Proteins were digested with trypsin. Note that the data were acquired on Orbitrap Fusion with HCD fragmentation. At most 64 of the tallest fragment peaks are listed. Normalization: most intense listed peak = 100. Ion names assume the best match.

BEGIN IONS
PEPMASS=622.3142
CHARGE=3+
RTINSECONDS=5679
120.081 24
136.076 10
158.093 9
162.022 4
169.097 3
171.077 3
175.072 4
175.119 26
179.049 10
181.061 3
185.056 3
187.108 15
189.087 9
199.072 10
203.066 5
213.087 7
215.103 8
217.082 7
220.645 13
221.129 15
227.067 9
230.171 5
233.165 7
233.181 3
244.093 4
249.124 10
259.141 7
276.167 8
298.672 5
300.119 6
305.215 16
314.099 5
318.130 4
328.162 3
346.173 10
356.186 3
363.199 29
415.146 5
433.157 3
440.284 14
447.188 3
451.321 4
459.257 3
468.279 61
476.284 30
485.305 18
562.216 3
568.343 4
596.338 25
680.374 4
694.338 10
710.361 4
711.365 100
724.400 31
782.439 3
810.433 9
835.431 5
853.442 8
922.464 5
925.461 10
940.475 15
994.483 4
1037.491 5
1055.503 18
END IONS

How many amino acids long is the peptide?
The peptide has 13 residues.

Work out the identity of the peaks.
* 175.119 = y1
* 276.167 = y2
* 363.199 = y3
* 476.284 = y4
* 724.400 = y6
* 853.442 = y7
* 940.475 = y8
* 1055.503 = y9
* 468.279 = b1
* 596.338 = b2
* 711.365 = b3
* 810.433 = b4
* 925.461 = b5
* 158.093 = y1-NH3
* 259.141 = y2-NH3
* 346.173 = y3-NH3
* 459.257 = y4-NH3
* 835.431 = y7-H2O
* 922.464 = y8-H2O
* 1037.491 = y9-H2O
* 694.338 = b3-NH3
* 994.483 = b6-H2O
* 440.284 = a1
* 568.343 = a2
* 782.439 = a4
* 171.077 = internal-ST-H2O
* 175.072 = internal-DS-CO
* 185.056 = internal-DS-H2O
* 187.108 = internal-DV-CO
* 189.087 = internal-ST
* 199.072 = internal-SE-H2O
* 203.066 = internal-DS
* 215.103 = internal-DV
* 217.082 = internal-SE
* 221.129 = internal-TF-CO
* 244.093 = internal-QD
* 249.124 = internal-TF
* 300.119 = internal-SET-H2O
* 318.130 = internal-SET
* 433.157 = internal-DSET
* 120.081 = imm. F
* 136.076 = imm. Y
* 305.215 = cleaved tag

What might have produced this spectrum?
1. [TMTpro]-YQDVDSETFISTR (confidence 0.99)